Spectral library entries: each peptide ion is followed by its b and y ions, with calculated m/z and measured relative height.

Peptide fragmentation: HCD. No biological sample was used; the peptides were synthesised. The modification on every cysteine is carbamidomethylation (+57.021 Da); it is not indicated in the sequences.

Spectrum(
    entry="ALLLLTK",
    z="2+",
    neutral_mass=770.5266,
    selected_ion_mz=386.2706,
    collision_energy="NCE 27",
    mz=[147.113,185.128,237.668,248.160,294.210,298.213,350.752,361.245,411.297,474.329,587.413,700.497],
    RelativeIntensity=[73,374,2,315,25,66,23,282,9,347,1000,81],
    assignment=["y1","b2","y4^2","y2","y5^2","b3","y6^2","y3","b4","y4","y5","y6"]
)

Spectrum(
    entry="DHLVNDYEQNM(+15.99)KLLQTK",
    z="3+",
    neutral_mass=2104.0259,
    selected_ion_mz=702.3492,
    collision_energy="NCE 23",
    mz=[147.113,248.160,253.093,366.177,376.219,465.246,560.313,694.315,706.366,808.872,820.901,870.435,926.977,979.967,986.421],
    RelativeIntensity=[61,109,780,544,51,197,44,174,193,43,470,930,1000,44,53],
    assignment=["y1","y2","b2","b3","y3","b4","y9^2","b6","y11^2","b13^2","y13^2","y14^2","y15^2","b16^2","b8"]
)

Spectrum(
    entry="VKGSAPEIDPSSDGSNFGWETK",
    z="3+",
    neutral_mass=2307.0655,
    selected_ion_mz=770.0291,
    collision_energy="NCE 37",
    mz=[147.113,228.171,248.160,270.661,285.192,335.182,377.203,391.724,443.261,449.237,540.314,563.282,620.304,669.357,706.310,767.372,782.441,881.415,897.468,968.447,1025.469,1140.496,1227.528,1314.560,1411.612,1526.639],
    RelativeIntensity=[365,197,1000,76,44,54,401,18,626,32,64,324,820,640,74,433,190,213,542,117,333,164,218,166,125,24],
    assignment=["y1","b2","y2","b6^2","b3","b7^2","y3","b8^2","b5","b9^2","b6","y4","y5","b7","y13^2","y6","b8","y7","b9","y8","y9","y10","y11","y12","y13","y14"]
)

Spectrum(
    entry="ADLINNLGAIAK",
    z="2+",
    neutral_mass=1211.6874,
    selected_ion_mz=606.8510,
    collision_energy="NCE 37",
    mz=[147.113,187.071,218.150,300.155,331.234,402.271,413.239,457.277,459.293,527.282,572.377,641.325,686.420,800.462,811.431,882.468,913.547,1026.631,1141.658],
    RelativeIntensity=[207,342,457,751,303,172,26,10,579,10,286,10,287,1000,65,9,328,33,7],
    assignment=["y1","b2","y2","b3","y3","y4","b4","y9^2","y5","b5","y6","b6","y7","y8","b8","b9","y9","y10","y11"]
)

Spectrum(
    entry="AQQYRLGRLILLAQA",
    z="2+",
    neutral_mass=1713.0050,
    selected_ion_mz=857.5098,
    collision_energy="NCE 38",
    mz=[200.103,218.114,289.151,328.162,487.270,600.354,656.896,693.933,713.438,748.957,757.962,812.986,821.991,1067.693],
    RelativeIntensity=[671,151,100,123,166,115,181,100,139,188,196,169,1000,96],
    assignment=["b2","y2","y3","b3","b8^2","b10^2","b11^2","y12^2","b12^2","b13^2","y13^2","b14^2","y14^2","y10"]
)

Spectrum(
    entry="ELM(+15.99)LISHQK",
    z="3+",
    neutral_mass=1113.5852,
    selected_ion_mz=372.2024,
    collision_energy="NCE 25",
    mz=[147.113,206.619,243.134,250.135,275.171,306.677,363.219,390.169,412.230,436.737,493.279,499.262,612.346,725.430],
    RelativeIntensity=[124,53,17,340,189,468,496,48,170,521,20,1000,396,112],
    assignment=["y1","y3^2","b2","y4^2","y2","y5^2","y6^2","b3","y3","y7^2","y8^2","y4","y5","y6"]
)

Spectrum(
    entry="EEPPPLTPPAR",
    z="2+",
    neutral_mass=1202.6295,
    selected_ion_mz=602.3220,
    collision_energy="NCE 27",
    mz=[175.119,259.092,343.209,356.145,376.227,424.753,440.262,453.198,473.279,541.309,654.393,751.446,764.383,848.499,945.552],
    RelativeIntensity=[4,41,1,6,47,184,80,6,1000,23,7,91,5,77,45],
    assignment=["y1","b2","y3","b3","y7^2","y8^2","y4","b4","y9^2","y5","y6","y7","b7","y8","y9"]
)

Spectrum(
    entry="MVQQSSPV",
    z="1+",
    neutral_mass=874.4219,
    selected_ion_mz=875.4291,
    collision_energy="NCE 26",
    mz=[215.139,231.116,302.171,359.175,389.203,487.233,517.262,574.265,645.320,661.297,744.389,758.350],
    RelativeIntensity=[468,149,118,834,19,1000,241,736,326,910,16,34],
    assignment=["y2","b2","y3","b3","y4","b4","y5","b5","y6","b6","y7","b7"]
)

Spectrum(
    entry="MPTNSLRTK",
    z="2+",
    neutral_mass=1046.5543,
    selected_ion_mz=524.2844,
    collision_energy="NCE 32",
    mz=[147.113,229.101,248.160,330.148,359.714,400.708,404.262,410.238,444.191,451.232,458.764,517.346,531.223,604.378,718.421,800.408,819.468,901.456,916.521],
    RelativeIntensity=[37,61,22,61,12,5,27,102,15,31,1000,46,5,102,190,17,333,18,267],
    assignment=["y1","b2","y2","b3","y6^2","b7^2","y3","y7^2","b4","b8^2","y8^2","y4","b5","y5","y6","b7","y7","b8","y8"]
)

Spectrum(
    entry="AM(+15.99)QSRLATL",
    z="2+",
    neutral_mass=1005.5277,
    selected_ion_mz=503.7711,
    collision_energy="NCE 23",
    mz=[132.102,219.080,233.150,295.639,304.187,347.138,352.181,387.700,417.271,434.170,438.224,468.253,573.372,590.271,660.404,703.356,774.393,788.462,875.440],
    RelativeIntensity=[230,376,799,25,46,103,130,372,35,31,930,203,93,142,271,208,993,1000,295],
    assignment=["y1","b2","y2","b5^2","y3","b3","b6^2","b7^2","y4","b4","b8^2","y8^2","y5","b5","y6","b6","b7","y7","b8"]
)